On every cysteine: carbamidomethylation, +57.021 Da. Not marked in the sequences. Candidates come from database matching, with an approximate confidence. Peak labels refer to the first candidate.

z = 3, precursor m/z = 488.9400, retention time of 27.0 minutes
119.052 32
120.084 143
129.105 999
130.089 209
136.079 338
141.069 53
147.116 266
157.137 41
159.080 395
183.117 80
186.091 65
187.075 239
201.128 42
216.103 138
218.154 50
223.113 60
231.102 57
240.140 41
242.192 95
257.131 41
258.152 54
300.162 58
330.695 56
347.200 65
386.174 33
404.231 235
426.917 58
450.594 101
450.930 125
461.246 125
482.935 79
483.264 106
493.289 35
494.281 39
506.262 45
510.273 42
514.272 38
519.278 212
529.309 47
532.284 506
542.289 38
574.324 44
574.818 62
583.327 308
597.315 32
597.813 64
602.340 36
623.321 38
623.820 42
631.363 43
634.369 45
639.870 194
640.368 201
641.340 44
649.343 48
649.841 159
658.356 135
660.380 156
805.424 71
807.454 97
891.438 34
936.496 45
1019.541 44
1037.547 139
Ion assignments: {"583.327": "y10²⁺", "404.231": "y7²⁺", "519.278": "y9²⁺", "640.368": "y11²⁺ 13C", "639.870": "y11²⁺", "120.084": "Imm-F", "1037.547": "y9", "450.930": "y12³⁺ 13C", "483.264": "precursor-NH3³⁺", "450.594": "y12³⁺", "807.454": "y7", "482.935": "precursor-H2O³⁺", "805.424": "b7", "574.818": "y10-NH3²⁺", "426.917": "y11³⁺", "936.496": "y8", "574.324": "y10-H2O²⁺", "1019.541": "y9-H2O", "631.363": "y11-NH3²⁺", "510.273": "y9-H2O²⁺"}
Top hit: DALKTEFKAN[+0.9840]AKK (0.90)
Modified residues: deamidation on N10
Elemental formula: C65H109N17O21
Calculated monoisotopic mass: 1463.7984 Da
Precursor mass error: -0.2 ppm
Bonds covered: 7 of 12
Protein: ATP synthase subunit epsilon-like protein, mitochondrial (ATP5F1EP2, Q5VTU8)
Residues: 25-37
Protein's organism: Homo sapiens
Neutral mass: 1463.798 Da

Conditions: Origin (species): Homo sapiens. enzyme=trypsin. These are HCD spectra.